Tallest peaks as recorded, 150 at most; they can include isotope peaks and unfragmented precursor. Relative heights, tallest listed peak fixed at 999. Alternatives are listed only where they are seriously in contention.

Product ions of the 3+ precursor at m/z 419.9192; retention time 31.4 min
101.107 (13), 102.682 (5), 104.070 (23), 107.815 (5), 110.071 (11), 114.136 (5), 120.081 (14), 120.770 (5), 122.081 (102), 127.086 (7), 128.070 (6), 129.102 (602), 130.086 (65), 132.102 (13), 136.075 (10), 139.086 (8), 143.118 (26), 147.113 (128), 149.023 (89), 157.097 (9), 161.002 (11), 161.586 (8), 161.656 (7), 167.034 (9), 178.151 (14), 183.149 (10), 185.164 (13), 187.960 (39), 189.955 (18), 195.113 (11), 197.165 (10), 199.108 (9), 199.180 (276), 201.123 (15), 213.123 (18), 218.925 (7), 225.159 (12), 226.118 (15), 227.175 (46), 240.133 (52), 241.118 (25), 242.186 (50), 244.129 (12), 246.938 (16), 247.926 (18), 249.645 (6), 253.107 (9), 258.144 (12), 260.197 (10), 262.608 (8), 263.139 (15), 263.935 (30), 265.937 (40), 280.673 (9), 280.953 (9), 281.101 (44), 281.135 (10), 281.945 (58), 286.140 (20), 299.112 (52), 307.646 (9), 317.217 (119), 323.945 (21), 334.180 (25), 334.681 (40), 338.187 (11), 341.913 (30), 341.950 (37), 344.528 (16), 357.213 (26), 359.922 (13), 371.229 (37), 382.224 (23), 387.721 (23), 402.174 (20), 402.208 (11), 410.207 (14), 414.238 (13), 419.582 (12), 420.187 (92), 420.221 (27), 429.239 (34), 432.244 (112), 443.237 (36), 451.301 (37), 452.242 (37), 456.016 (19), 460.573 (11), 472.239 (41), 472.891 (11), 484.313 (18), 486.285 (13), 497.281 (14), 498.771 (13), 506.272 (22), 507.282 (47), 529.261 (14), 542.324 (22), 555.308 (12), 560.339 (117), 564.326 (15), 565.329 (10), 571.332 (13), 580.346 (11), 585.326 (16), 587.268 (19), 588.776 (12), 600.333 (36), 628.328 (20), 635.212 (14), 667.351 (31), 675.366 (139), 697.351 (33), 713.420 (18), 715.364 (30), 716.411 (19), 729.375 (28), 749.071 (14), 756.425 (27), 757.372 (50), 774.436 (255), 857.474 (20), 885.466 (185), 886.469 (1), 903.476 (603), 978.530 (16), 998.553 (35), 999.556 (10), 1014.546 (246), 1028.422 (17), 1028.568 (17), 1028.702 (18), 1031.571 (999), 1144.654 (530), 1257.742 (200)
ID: IIKEVDKDGLK
Reliability: 0.99
Theoretical neutral mass: 1256.7340 Da; Precursor mass error: +1.4 ppm; Matched intensity: 73%; Taxon: Homo sapiens
Peaks accounted for:
147.11  y1 +K
260.20  y2 +L
317.22  y3 +G
432.24  y4 +D
560.34  y5 +K
280.67  y5++
675.37  y6 +D
338.19  y6++
774.44  y7 +V
387.72  y7++
903.48  y8 +E
452.24  y8++
1031.57  y9 +K
344.53  y9+++
1144.65  y10 +I
382.22  y10+++
227.18  b2 +II
484.31  b4 +KE
998.55  b9
129.10  y1-H2O
130.09  y1-NH3
242.19  y2-H2O
542.32  y5-H2O
756.43  y7-H2O
885.47  y8-H2O
443.24  y8-H2O++
1014.55  y9-NH3
507.28  y9-H2O++
199.18  a2
414.24  prec-NH3+++
1257.74  prec
240.13  internal-KE-H2O
244.13  internal-DK
258.14  internal-KE
286.14  internal-DGL
357.21  internal-KEV
371.23  internal-IKE
472.24  internal-KEVD
101.11  imm. K
886.47  y8-H2O 13C
999.56  b9 13C

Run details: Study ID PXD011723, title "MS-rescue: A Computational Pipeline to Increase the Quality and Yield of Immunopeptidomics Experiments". The sample material stems from Homo sapiens. Conditions of this sample: strain: Jurkat; material: cells; health: T-cell acute lymphoblastic leukemia; treatment: lysis with sodium deoxycholate; dose: 0.25% (w/v); extract: HLA class I immunoprecipitation (W6/32); fraction: pooled odd fractions. Prep note: protease digestion skipped. Acquired on Orbitrap Fusion Lumos.